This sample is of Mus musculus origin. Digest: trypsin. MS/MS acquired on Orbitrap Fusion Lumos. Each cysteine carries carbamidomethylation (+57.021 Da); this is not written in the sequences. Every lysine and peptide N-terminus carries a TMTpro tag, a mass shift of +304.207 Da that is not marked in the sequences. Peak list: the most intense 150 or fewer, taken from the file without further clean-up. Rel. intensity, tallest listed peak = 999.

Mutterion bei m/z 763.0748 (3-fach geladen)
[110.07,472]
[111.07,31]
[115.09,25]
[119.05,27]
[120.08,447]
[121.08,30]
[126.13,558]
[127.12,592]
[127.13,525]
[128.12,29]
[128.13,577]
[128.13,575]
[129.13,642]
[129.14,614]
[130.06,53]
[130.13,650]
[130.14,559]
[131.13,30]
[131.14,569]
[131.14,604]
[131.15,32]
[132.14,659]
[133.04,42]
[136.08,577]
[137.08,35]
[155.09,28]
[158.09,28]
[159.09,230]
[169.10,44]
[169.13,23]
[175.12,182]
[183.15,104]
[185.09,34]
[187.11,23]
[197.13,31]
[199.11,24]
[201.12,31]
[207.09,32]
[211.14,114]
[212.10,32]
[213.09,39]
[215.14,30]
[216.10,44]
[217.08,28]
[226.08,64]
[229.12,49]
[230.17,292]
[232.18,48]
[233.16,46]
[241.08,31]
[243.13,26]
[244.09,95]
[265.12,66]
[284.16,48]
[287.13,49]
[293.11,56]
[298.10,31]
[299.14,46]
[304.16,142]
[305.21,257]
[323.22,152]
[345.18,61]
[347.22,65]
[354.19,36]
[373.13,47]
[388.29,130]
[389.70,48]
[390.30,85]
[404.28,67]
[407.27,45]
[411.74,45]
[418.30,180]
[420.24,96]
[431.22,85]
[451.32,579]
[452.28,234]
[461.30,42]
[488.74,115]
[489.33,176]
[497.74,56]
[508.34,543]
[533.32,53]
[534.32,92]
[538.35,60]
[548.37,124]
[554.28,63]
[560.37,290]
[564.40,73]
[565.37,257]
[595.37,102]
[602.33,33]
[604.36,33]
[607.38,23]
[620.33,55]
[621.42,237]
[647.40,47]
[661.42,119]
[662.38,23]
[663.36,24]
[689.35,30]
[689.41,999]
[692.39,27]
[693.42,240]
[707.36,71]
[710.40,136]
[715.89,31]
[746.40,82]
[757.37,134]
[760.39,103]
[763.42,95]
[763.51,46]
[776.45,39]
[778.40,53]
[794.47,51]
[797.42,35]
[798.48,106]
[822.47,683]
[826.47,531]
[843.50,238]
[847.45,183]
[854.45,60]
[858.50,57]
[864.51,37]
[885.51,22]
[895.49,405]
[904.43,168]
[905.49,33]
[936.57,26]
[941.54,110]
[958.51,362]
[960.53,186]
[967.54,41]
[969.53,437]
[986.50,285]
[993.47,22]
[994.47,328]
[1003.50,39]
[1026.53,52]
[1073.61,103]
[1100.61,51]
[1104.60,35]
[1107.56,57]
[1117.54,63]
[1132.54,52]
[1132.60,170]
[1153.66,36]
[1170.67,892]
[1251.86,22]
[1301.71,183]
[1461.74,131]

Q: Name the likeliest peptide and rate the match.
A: IAAEHCMPLLTSLLEER
Posterior probability: 99%
Other candidates: none close

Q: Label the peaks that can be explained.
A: 110.07 imm H, 111.07 imm H+i, 126.13 tag reporter, 127.12 tag reporter, 127.13 tag reporter, 128.12 tag reporter, 128.13 tag reporter, 128.13 tag reporter, 129.13 tag reporter, 129.14 tag reporter, 130.13 tag reporter, 130.14 tag reporter, 131.13 tag reporter, 131.14 tag reporter, 131.14 tag reporter, 131.15 tag reporter, 132.14 tag reporter, 133.04 imm C(cam), 158.09 y1-17, 175.12 y1, 287.13 y2-17, 304.16 y2, 305.21 tag ion, 390.30 a1, 418.30 b1, 489.33 b2, 560.37 b3, 661.42 a4, 689.41 b4, 746.40 y6, 798.48 a5, 826.47 b5, 847.45 y7, 958.51 a6, 960.53 y8, 986.50 b6, 1073.61 y9, 1117.54 b7, 1170.67 y10, 1301.71 y11, 1461.74 y12